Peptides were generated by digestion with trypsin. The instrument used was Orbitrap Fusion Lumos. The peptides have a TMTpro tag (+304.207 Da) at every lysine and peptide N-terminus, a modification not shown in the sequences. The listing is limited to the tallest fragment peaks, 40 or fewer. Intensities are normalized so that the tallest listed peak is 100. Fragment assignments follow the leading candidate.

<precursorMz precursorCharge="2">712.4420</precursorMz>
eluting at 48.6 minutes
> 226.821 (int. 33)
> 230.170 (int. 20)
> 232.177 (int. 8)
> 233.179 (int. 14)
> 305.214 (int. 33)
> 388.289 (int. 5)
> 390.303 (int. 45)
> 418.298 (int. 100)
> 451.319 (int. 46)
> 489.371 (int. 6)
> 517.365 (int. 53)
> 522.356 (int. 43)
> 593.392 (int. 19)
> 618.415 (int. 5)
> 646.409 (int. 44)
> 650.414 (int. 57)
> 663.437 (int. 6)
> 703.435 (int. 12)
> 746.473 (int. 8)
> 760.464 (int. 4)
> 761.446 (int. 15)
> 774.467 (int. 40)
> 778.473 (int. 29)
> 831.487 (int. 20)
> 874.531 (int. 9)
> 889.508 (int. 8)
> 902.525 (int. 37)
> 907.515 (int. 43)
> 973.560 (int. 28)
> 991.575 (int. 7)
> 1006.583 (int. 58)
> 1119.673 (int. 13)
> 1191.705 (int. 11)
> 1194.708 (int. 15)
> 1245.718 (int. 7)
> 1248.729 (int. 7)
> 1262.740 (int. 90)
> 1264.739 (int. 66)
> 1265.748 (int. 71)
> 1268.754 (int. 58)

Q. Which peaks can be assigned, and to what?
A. 451.319 -> y1 +K | 522.356 -> y2 +A | 593.392 -> y3 +A | 650.414 -> y4 +G | 778.473 -> y5 +Q | 907.515 -> y6 +E | 1006.583 -> y7 +V | 418.298 -> b1 +I | 517.365 -> b2 +V | 646.409 -> b3 +E | 774.467 -> b4 +Q | 831.487 -> b5 +G | 902.525 -> b6 +A | 973.560 -> b7 +A | 761.446 -> y5-NH3 | 889.508 -> y6-H2O | 390.303 -> a1 | 489.371 -> a2 | 618.415 -> a3 | 746.473 -> a4 | 874.531 -> a6 | 703.435 -> p-H2O++ | 305.214 -> intact tag

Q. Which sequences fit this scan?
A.
* IVEQGAAK 99%

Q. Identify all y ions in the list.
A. y1, y2, y3, y4, y5, y6 and y7.